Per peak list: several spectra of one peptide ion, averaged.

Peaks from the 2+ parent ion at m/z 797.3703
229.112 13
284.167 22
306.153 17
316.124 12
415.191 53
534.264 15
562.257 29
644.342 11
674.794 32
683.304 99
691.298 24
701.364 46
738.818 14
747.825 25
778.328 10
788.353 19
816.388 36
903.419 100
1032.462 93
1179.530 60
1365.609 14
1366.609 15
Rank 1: VEWFESDGNFVHK
Certainty: 99%
Monoisotopic mass: 1592.7260 Da
Cleavages seen: 9 of 12
Stretches of unproven order: N9-V11, H12-K13
Fragment assignments: b2 = 229.112; y2 = 284.167; int(EW) = 316.124; b3 = 415.191; a4 = 534.264; b4 = 562.257; y5 = 644.342; y11-NH3^2 = 674.794; y11^2 = 683.304; b5 = 691.298; y6 = 701.364; y12-H2O^2 = 738.818; y12^2 = 747.825; b6 = 778.328; p-H2O^2 = 788.353; y7 = 816.388; y8 = 903.419; y9 = 1032.462; y10 = 1179.530; y11 = 1365.609; y11 isotope = 1366.609

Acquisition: The specimen is from Zea mays. Tandem mass spectra were obtained by CID.